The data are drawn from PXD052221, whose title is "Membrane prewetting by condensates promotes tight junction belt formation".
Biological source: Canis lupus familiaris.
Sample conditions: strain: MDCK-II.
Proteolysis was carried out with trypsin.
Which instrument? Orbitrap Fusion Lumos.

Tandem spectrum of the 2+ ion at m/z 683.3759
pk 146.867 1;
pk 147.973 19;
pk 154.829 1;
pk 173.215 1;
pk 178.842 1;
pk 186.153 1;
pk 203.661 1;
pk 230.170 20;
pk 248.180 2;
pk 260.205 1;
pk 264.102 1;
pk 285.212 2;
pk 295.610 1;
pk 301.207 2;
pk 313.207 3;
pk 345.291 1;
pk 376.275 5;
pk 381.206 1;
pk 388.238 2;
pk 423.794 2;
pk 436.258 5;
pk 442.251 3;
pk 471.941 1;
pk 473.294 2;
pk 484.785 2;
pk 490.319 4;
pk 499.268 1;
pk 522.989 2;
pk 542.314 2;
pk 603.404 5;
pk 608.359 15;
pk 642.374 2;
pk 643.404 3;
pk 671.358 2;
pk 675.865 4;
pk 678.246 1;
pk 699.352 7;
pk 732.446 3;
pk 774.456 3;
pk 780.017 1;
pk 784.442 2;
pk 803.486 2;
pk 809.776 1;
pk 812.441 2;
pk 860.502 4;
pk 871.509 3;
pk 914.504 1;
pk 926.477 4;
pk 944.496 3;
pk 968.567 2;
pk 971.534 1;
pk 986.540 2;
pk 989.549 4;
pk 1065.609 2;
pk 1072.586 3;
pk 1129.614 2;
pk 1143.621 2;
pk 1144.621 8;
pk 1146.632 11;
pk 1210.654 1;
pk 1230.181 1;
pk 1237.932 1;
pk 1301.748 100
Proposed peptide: (tmt)-M(ox)EGAEINK(tmt) - very likely, 90%
Chemical formula: C52[13C]8H102N12[15N]2O19S
Precursor error: -0.2 ppm
Intensity explained: 23%
Cleavages seen: 7 of 7
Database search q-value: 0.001
From protein: Kinesin-like protein (KIF2C, A0A8C0NI34)
Order taken from the database: none
Ions assigned:
pk 146.867 1 (unassigned);
pk 147.973 19 (unassigned);
pk 154.829 1 (unassigned);
pk 173.215 1 (unassigned);
pk 178.842 1 (unassigned);
pk 186.153 1 (unassigned);
pk 203.661 1 (unassigned);
pk 230.170 20 (tag ion);
pk 248.180 2 (unassigned);
pk 260.205 1 (unassigned);
pk 264.102 1 (unassigned);
pk 285.212 2 (unassigned);
pk 295.610 1 (unassigned);
pk 301.207 2 (unassigned);
pk 313.207 3 (unassigned);
pk 345.291 1 (unassigned);
pk 376.275 5 (y1);
pk 381.206 1 (unassigned);
pk 388.238 2 (unassigned);
pk 423.794 2 (unassigned);
pk 436.258 5 (unassigned);
pk 442.251 3 (b2-64);
pk 471.941 1 (unassigned);
pk 473.294 2 (y2-17);
pk 484.785 2 (unassigned);
pk 490.319 4 (y2);
pk 499.268 1 (b3-64);
pk 522.989 2 (unassigned);
pk 542.314 2 (unassigned);
pk 603.404 5 (y3);
pk 608.359 15 (unassigned);
pk 642.374 2 (unassigned);
pk 643.404 3 (unassigned);
pk 671.358 2 (unassigned);
pk 675.865 4 (unassigned);
pk 678.246 1 (unassigned);
pk 699.352 7 (b5-64);
pk 732.446 3 (y4);
pk 774.456 3 (unassigned);
pk 780.017 1 (unassigned);
pk 784.442 2 (unassigned);
pk 803.486 2 (y5);
pk 809.776 1 (unassigned);
pk 812.441 2 (b6-64);
pk 860.502 4 (y6);
pk 871.509 3 (unassigned);
pk 914.504 1 (unassigned);
pk 926.477 4 (b7-64);
pk 944.496 3 (unassigned);
pk 968.567 2 (unassigned);
pk 971.534 1 (y7-18);
pk 986.540 2 (unassigned);
pk 989.549 4 (y7);
pk 1065.609 2 (unassigned);
pk 1072.586 3 (unassigned);
pk 1129.614 2 (unassigned);
pk 1143.621 2 (unassigned);
pk 1144.621 8 (unassigned);
pk 1146.632 11 (unassigned);
pk 1210.654 1 (unassigned);
pk 1230.181 1 (unassigned);
pk 1237.932 1 (unassigned);
pk 1301.748 100 (unassigned)